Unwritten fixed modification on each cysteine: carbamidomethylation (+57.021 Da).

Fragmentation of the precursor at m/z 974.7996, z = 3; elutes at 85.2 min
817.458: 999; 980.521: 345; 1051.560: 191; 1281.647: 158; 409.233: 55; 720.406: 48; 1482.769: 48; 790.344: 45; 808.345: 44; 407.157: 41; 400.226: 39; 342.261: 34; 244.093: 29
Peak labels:
- 817.458: y7
- 980.521: y8
- 1051.560: y9
- 1281.647: y11
- 409.233: y7++
- 720.406: y6
- 790.344: b8-H2O
- 808.345: b8
- 407.157: internal-NEY
- 400.226: y7-H2O++
- 244.093: internal-NE
Best hit: ASNEYGSVSCTATLTVTEAYPPTFLSR
How sure: 60%
Lower-ranked matches: something unlisted - 40%
Precursor neutral mass: 2921.377 Da

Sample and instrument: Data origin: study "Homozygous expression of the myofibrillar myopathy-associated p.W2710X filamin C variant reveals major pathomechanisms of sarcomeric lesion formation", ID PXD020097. Organism of origin: Mus musculus. The sample: material: soleus muscle fiber sarcoplasm, laser-microdissected; extract: tryptic digest. Enzyme used for proteolysis: trypsin. Data were collected on Q Exactive.